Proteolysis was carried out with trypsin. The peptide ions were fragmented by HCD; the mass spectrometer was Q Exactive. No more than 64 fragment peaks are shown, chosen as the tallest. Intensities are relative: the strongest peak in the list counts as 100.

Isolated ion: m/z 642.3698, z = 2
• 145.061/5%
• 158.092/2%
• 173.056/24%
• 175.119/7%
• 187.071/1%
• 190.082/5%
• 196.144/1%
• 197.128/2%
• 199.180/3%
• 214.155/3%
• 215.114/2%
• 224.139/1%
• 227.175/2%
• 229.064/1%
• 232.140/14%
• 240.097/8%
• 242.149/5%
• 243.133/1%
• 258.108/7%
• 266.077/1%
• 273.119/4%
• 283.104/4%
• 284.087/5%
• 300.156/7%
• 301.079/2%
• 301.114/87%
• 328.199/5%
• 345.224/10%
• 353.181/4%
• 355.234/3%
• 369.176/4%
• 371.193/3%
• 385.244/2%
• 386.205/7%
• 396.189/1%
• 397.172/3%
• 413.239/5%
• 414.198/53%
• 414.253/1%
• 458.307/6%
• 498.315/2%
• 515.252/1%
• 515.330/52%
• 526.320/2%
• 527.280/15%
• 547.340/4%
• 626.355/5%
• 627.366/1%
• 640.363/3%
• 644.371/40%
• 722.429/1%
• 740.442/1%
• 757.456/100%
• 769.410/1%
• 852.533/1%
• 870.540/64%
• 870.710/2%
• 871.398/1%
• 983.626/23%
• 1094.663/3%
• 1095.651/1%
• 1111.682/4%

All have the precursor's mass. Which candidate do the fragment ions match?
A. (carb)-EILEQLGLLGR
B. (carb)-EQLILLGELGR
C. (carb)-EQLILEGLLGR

Choose C, (carb)-EQLILEGLLGR. In terms of matched b and y ions, the counts are 8 for A, 13 for B and 16 for C.

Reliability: probable, 90%
Interpreted peaks:
145.061 a1
158.092 y1-17
173.056 b1
175.119 y1
187.071 EG internal
199.180 LI-28 internal
214.155 QL-28 internal
215.114 y2-17
227.175 LI internal
232.140 y2
242.149 QL internal
243.133 LE internal
273.119 a2
283.104 b2-18
284.087 b2-17
300.156 LEG internal
301.114 b2
328.199 y3-17
345.224 y3
355.234 QLI internal
386.205 a3
396.189 b3-18
397.172 b3-17
413.239 ILEG internal
414.198 b3
458.307 y4
515.330 y5
527.280 b4
547.340 y10-18^2+
640.363 b5
644.371 y6
757.456 y7
769.410 b6
852.533 y8-18
870.540 y8
983.626 y9
1094.663 y10-17
1111.682 y10